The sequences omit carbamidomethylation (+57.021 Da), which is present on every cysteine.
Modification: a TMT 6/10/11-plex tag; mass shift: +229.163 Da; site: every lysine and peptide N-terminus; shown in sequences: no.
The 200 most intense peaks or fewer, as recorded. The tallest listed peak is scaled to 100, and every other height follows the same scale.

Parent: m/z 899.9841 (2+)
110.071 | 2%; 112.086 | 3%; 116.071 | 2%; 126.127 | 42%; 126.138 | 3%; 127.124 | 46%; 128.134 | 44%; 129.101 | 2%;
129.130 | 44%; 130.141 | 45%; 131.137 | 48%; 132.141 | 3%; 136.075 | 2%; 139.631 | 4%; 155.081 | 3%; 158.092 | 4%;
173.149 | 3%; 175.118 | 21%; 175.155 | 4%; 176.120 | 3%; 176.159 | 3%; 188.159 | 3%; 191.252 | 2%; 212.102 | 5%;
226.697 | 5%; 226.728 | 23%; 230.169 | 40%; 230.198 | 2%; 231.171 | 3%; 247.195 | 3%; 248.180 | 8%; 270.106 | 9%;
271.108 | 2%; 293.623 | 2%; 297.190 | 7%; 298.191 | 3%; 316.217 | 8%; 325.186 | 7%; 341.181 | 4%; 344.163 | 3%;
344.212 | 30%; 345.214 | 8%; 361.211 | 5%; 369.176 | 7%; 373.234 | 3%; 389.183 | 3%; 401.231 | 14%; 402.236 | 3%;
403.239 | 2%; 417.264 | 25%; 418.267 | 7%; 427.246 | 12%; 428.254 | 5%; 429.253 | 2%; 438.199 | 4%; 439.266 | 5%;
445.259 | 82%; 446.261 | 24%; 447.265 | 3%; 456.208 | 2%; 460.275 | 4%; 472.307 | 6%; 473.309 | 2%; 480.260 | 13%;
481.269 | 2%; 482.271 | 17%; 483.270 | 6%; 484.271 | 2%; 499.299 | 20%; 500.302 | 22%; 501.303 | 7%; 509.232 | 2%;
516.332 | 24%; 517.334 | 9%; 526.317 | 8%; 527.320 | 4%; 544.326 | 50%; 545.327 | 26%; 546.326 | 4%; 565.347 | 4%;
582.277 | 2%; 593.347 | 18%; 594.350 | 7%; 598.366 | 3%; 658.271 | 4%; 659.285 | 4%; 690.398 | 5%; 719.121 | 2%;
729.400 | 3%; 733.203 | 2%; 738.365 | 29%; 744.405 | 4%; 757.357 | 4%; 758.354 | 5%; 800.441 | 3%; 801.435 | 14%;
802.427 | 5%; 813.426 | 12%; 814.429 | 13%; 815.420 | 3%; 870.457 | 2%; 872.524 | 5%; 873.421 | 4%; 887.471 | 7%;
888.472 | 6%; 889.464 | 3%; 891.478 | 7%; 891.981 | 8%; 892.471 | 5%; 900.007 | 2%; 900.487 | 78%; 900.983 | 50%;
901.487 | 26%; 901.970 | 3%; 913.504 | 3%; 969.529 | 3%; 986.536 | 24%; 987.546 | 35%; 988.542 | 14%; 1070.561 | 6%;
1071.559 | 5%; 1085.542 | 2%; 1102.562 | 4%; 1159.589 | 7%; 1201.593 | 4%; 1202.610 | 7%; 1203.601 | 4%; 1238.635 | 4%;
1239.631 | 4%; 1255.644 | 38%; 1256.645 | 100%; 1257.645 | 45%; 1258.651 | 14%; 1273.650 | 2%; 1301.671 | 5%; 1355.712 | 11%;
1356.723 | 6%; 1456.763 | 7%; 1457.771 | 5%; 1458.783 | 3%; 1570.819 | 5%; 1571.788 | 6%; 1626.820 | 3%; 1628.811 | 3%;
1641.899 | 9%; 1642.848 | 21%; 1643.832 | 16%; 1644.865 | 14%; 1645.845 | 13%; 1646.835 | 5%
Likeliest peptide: NTVPGDVSAMVPGGIR (confidence 0.99)
Modified residues: only the fixed ones
Bonds covered: 10 of 15
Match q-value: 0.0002
Precursor neutral mass: 1797.954 Da
What each peak is:
Imm-R-NH3 112.086
reporter ion 126.127
reporter ion 127.124
reporter ion 128.134
reporter ion 129.130
reporter ion 130.141
reporter ion 131.137
reporter ion isotope 132.141
y1-NH3 158.092
y1 175.118
y1 isotope 176.120
int PGG 212.102
cleaved tag 230.169
cleaved tag isotope 231.171
int PGD 270.106
int PGD isotope 271.108
a1 316.217
int PGGI 325.186
b1 344.212
b1 isotope 345.214
int VPGD 369.176
int VSAM 389.183
a2 417.264
a2 isotope 418.267
b2-H2O 427.246
b2-H2O isotope 428.254
b2-H2O 2nd isotope 429.253
b2 445.259
b2 isotope 446.261
b2 2nd isotope 447.265
int PGDVS 456.208
y5-NH3 482.271
y5-NH3 isotope 483.270
y5-NH3 2nd isotope 484.271
y5 499.299
a3 516.332
a3 isotope 517.334
b3-H2O 526.317
b3-H2O isotope 527.320
b3 544.326
b3 isotope 545.327
b3 2nd isotope 546.326
y6 598.366
y7 729.400
y8 800.441
b6 813.426
y9 887.471
y9 isotope 888.472
y9 2nd isotope 889.464
p-NH3++ 891.478
p-NH3++ isotope 891.981
p-NH3++ 2nd isotope 892.471
y10 986.536
b9 1070.561
b9 isotope 1071.559
b10 1201.593
y13 1255.644

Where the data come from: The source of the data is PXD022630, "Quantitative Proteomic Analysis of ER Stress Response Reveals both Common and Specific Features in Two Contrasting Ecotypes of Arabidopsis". Source organism: Arabidopsis thaliana. Sample conditions: material: whole seedlings. Protease for the digest: trypsin. MS2 spectra: HCD, acquired on Q Exactive.